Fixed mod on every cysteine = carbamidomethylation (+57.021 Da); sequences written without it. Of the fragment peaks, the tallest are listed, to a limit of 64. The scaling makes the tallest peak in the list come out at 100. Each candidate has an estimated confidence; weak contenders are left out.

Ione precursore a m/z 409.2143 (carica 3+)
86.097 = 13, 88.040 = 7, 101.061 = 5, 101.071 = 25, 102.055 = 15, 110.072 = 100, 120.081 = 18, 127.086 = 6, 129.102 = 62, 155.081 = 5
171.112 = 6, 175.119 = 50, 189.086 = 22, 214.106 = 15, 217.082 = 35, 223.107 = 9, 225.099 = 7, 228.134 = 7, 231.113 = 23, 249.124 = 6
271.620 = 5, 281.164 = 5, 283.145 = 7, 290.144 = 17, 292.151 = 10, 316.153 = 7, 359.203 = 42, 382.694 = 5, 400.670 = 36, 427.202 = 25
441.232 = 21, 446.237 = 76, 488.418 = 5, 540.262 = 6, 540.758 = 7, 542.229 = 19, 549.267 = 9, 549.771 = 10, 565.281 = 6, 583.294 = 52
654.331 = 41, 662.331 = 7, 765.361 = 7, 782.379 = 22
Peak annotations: [(175.119, "y1"), (359.203, "y3"), (446.237, "y4"), (583.294, "y5"), (292.151, "y5^2"), (654.331, "y6"), (441.232, "y8^2"), (549.267, "y10^2"), (565.281, "y5-18"), (283.145, "y5-18^2"), (765.361, "y7-17"), (382.694, "y7-18^2"), (540.262, "y10-18^2"), (540.758, "y10-17^2"), (189.086, "internal-SE-28"), (217.082, "internal-SE"), (225.099, "internal-HS"), (228.134, "internal-VQ"), (101.071, "imm. Q"), (102.055, "imm. E"), (110.072, "imm. H"), (549.771, "y10^2+i")]
Ranking:
  KSEVQAHSPSR, probability 0.99
Mods: none
Chemical formula: C50H84N18O18
Share of listed intensity explained: 63%
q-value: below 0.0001
Organism: Mus musculus
Order not fixed by the main ion series: S2-E3, V4-Q5, P9-S10

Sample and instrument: The biological source of the sample is Mus musculus. The sample: treatment: proximity labeling with Lamp1 bait. The proteins underwent trypsin digestion. Fragmentation was carried out by HCD, with Q Exactive as the instrument.